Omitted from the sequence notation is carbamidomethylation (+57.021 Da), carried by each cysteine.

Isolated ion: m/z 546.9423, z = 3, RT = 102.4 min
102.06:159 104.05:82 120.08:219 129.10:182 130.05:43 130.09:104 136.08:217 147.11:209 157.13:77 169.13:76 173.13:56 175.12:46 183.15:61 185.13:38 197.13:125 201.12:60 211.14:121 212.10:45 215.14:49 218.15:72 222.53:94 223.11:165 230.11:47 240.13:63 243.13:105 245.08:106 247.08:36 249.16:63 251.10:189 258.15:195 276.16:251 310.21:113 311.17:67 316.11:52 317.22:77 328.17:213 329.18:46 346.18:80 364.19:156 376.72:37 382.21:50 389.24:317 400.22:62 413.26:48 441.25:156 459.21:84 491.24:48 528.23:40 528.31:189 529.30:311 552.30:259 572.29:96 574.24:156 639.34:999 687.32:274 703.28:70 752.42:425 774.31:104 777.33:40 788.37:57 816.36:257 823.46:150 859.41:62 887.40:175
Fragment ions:
102.06 immonium E
104.05 immonium M
129.10 y_1-18
130.09 y_1-17
136.08 immonium Y
147.11 y_1
157.13 AL-28 internal
169.13 PV-28 internal
173.13 LS-28 internal
183.15 a_2
185.13 AL internal
197.13 PV internal
201.12 LS internal
211.14 b_2
215.14 LE-28 internal
223.11 SY-28 internal
243.13 LE internal
245.08 DE internal
247.08 MD internal
251.10 SY internal
258.15 y_2-18
276.16 y_2
310.21 b_3
316.11 DEA internal
328.17 PVM internal
346.18 LSY-18 internal
364.19 LSY internal
376.72 y_6^2
389.24 y_3
413.26 a_4
441.25 b_4
459.21 PVMM internal
552.30 y_4
572.29 b_5
574.24 PVMMD internal
639.34 y_5
687.32 b_6
703.28 PVMMDE internal
752.42 y_6
788.37 a_7
816.36 b_7
823.46 y_7
859.41 a_8
887.40 b_8
Top candidate: LPVMMDEALSYLEK (prob. 0.98)
Elemental formula: C73H119N15O23S2
Precursor error: +0.4 ppm
Intensity explained: 80%
From protein: Dolichyl-phosphate beta-glucosyltransferase (ALG5, Q9Y673)
Species: Homo sapiens
Observed mass: 1637.805 Da
Residues the ladder does not order: L1-P2

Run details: The biological source of the sample is Homo sapiens. The sample: material: kidney tissue; method: LC-MS/MS, Q Exactive HF. Cleaved with trypsin. Precursors were fragmented using HCD.